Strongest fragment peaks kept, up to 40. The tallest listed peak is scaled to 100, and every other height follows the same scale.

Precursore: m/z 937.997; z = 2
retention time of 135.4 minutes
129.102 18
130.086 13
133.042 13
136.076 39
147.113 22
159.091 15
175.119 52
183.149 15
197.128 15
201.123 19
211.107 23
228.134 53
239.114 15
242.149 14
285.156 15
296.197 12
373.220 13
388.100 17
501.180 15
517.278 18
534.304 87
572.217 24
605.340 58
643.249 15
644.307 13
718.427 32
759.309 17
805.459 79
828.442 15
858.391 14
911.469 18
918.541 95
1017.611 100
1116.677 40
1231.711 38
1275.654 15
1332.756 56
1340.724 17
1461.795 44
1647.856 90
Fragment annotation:
- 175.12: y1
- 534.30: y4
- 605.34: y5
- 718.43: y6
- 805.46: y7
- 918.54: y8
- 1017.61: y9
- 1116.68: y10
- 1231.71: y11
- 1332.76: y12
- 1461.80: y13
- 1647.86: y15
- 228.13: b2
- 285.16: b3
- 759.31: b7
- 858.39: b8
- 517.28: y4-17
- 211.11: b2-17
- 201.12: internal LS
- 136.08: imm. Y
Shortlist:
1. VQGEETDVVLSLAPYVR - 0.99
Modified residues: none
Formula: C83H135N21O28
Matched intensity: 75%
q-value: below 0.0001
Protein match: Neural cell adhesion molecule L1-like protein (Chl1, P70232)
Position in protein: 665-681
Neutral mass: 1873.979 Da
Order not fixed by the main ion series: V1-Q2, P14-V16

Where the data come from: The sample comes from Mus musculus. Recorded for this sample: genotype: wild type. Peptides were generated by digestion with trypsin. Fragmentation was carried out by HCD, with Q Exactive Plus as the instrument.